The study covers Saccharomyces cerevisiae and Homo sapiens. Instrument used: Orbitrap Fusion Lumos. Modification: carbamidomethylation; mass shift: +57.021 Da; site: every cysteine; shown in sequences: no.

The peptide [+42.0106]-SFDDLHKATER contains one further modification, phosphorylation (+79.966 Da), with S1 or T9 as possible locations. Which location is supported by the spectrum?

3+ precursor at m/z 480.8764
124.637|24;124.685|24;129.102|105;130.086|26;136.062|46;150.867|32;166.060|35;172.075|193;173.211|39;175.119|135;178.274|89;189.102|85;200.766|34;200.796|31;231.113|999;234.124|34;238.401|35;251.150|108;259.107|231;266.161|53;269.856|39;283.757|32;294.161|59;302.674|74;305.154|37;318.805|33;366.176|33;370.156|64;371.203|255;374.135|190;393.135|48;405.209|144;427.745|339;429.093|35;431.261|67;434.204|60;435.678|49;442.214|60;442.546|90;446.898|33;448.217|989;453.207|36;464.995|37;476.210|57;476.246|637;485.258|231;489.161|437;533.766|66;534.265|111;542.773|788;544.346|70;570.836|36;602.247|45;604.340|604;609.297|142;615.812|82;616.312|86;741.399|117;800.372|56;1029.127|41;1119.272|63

The assignment to S1 agrees with y7^2 at 427.745, y9^2 at 542.773 and y5 at 604.340, while the assignment to T9 does not. S1 carries the modification: [+42.0106]-S[+79.9663]FDDLHKATER.

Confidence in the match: high
Peak labels: 175.119 -> y1; 251.150 -> int. LH; 259.107 -> b2-98; 266.161 -> int. HK; 294.161 -> y5-17^2; 302.674 -> y5^2; 366.176 -> int. DLH; 370.156 -> b6-98^2; 371.203 -> y6^2; 374.135 -> b3-98; 405.209 -> y3; 427.745 -> y7^2; 434.204 -> b7-98^2; 448.217 -> precursor-98^3; 476.246 -> y4; 485.258 -> y8^2; 489.161 -> b4-98; 533.766 -> y9-18^2; 542.773 -> y9^2; 602.247 -> b5-98; 604.340 -> y5; 616.312 -> y10^2; 741.399 -> y6